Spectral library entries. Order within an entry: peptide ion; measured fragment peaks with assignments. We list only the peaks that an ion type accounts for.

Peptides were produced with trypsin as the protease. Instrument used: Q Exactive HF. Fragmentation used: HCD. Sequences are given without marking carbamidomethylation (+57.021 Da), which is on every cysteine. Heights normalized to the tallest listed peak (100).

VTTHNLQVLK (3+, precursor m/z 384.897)
129.102	100	y1-18
130.086	84	y1-17
147.113	82	y1
173.129	31	a2
201.124	12	b2
260.197	30	y2
340.163	7	internal-TTH
359.267	7	y3
493.252	7	internal-HNLQ
714.461	16	y6
Estimated probability: 99%

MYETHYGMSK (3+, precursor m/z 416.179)
129.102	82	y1-18
130.086	28	y1-17
136.076	100	Y immonium
147.113	33	y1
216.135	7	y2-18
234.146	14	y2
267.116	18	a2
422.210	10	y4
585.269	15	y5
823.378	7	y7
Estimated probability: 99%

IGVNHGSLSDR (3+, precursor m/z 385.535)
129.102	100	internal-GV-28
143.118	12	a2
157.097	13	internal-GV
158.092	10	y1-17
171.112	10	b2
175.119	62	y1
183.113	3	internal-SL-18
195.088	5	internal-HG
201.125	4	internal-SL
224.114	10	internal-NH-28
252.109	15	internal-NH
377.177	9	y3
408.200	6	internal-GVNH
490.262	7	y4
577.295	16	y5
616.307	4	y6-18
634.315	68	y6
771.372	18	y7
885.416	8	y8
Estimated probability: 99%